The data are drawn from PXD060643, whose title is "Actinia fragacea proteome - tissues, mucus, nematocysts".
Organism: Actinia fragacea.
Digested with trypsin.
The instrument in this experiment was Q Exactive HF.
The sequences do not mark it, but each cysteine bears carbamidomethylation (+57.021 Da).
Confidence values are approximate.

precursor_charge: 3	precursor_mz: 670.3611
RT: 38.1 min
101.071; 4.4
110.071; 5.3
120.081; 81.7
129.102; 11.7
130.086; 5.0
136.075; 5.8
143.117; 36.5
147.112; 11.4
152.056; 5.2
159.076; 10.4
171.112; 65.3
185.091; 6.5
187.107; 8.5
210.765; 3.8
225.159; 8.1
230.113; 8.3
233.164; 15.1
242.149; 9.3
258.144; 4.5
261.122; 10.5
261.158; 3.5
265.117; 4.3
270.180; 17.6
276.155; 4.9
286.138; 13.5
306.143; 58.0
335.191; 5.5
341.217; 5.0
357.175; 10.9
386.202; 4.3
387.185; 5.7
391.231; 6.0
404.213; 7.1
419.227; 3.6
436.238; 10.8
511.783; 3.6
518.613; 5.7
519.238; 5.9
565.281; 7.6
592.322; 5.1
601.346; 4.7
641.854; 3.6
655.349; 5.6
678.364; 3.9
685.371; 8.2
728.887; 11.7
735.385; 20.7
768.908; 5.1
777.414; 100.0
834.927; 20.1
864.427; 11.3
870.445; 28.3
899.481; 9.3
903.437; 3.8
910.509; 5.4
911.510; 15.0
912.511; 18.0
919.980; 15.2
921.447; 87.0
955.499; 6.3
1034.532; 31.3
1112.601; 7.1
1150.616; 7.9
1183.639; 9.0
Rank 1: VAVADPSSVAGRPGLIDQEK, probability 99%
Mods: none
Precursor error: +1.3 ppm
Backbone bonds with an ion: 15 of 19
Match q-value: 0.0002
Protein: Talin-2-like (LOC116304195, A0A6P8IU60)
Protein positions: 1468-1487
Peak annotations: 147.11 y1, 276.16 y2, 404.21 y3, 519.24 y4, 899.48 y8, 1112.60 y10, 1183.64 y11, 592.32 y11++, 641.85 y12++, 685.37 y13++, 728.89 y14++, 777.41 y15++, 834.93 y16++, 870.45 y17++, 919.98 y18++, 955.50 y19++, 171.11 b2, 270.18 b3, 341.22 b4, 129.10 y1-H2O, 130.09 y1-NH3, 258.14 y2-H2O, 386.20 y3-H2O, 387.19 y3-NH3, 768.91 y15-NH3++, 143.12 a2, 185.09 internal PS, 187.11 internal SV, 242.15 internal AVA, 286.14 internal VAD, 357.18 internal IDQ, 101.07 Q immonium